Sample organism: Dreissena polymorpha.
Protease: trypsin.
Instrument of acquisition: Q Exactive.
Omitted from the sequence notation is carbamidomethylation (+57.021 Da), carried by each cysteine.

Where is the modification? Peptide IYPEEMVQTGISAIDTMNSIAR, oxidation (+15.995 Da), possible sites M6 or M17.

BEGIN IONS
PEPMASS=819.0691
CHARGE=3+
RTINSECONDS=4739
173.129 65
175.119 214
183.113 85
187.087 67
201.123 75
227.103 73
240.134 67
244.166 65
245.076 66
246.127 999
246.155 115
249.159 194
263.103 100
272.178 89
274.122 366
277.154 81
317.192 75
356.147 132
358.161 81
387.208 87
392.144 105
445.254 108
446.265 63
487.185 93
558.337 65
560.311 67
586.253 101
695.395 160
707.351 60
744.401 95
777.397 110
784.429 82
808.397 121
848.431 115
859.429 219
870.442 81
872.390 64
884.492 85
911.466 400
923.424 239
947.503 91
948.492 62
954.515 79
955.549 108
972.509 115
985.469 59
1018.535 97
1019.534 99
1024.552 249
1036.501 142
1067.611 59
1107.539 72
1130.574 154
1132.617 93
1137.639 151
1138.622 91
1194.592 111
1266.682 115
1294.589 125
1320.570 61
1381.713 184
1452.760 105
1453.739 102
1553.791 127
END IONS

M17, not M6, is consistent with y7 at 808.397, y8 at 923.424 and y9 at 1036.501. The modification lies on M17, hence IYPEEMVQTGISAIDTM[Oxidation]NSIAR.

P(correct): 99%
What each peak is: 923.424 is y8, 859.429 is y8-CH4SO, 175.119 is y1, 249.159 is a2, 1130.574 is y11-CH4SO, 1036.501 is y9, 808.397 is y7, 246.155 is y2, 972.509 is y9-CH4SO, 1194.592 is y11, 744.401 is y7-CH4SO, 277.154 is b2, 1107.539 is y10, 560.311 is y5, 446.265 is y4, 707.351 is y6
Looks chimeric with: FDEILAVADGIM[Oxidation]VAR (2+), giving 263.103 is b2, 392.144 is b3, 848.431 is y8, 947.503 is y9, 1018.535 is y10